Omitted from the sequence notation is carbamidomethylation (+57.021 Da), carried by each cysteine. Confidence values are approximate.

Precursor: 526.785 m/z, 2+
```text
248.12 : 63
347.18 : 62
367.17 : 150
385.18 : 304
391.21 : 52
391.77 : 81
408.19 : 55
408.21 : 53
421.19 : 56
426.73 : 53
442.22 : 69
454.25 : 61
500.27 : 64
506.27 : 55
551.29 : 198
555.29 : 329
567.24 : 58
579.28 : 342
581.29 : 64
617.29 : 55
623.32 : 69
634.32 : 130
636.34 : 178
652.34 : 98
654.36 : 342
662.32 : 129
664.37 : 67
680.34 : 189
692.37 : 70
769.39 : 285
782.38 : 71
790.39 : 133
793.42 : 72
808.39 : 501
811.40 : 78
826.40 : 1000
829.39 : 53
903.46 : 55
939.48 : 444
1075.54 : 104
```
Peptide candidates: {"LLGDVGIHTQ": 0.99}
Modifications: none | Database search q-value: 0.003 | Neutral mass: 1051.555 Da | Order taken from the database: G6-I7, H8-Q10
Assigned peaks:
826.40  y8
808.39  y8-H2O
939.48  y9
654.36  y6
555.29  y5
385.18  y3
769.39  y7
636.34  y6-H2O
367.17  y3-H2O

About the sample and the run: The digesting enzyme was trypsin. The measurements were made on timsTOF Pro.